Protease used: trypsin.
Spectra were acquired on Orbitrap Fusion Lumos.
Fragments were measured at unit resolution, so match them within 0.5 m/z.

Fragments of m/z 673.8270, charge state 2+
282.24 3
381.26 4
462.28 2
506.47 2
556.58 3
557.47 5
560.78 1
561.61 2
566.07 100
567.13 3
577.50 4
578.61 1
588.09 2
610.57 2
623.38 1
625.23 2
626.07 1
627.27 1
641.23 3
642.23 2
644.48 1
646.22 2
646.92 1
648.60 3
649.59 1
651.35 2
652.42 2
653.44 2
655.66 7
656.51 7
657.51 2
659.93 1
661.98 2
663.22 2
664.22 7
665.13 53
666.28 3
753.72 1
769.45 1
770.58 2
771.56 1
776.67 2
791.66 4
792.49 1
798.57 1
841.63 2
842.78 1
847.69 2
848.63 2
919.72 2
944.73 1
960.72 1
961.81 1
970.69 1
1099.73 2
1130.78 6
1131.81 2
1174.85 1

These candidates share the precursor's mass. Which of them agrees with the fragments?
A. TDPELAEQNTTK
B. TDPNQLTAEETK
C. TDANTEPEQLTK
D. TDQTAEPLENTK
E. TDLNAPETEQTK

B, which is TDPNQLTAEETK. In terms of matched b and y ions, the counts are 7 for A, 12 for B, 4 for C, 5 for D and 5 for E.

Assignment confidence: firm
Ions assigned: 556.58: b5 | 566.07: y10(2+) | 577.50: y5 | 578.61: y5 M+1 | 665.13: parent-H2O(2+) | 791.66: y7 | 792.49: y7 M+1 | 919.72: y8 | 1130.78: y10 | 1131.81: y10 M+1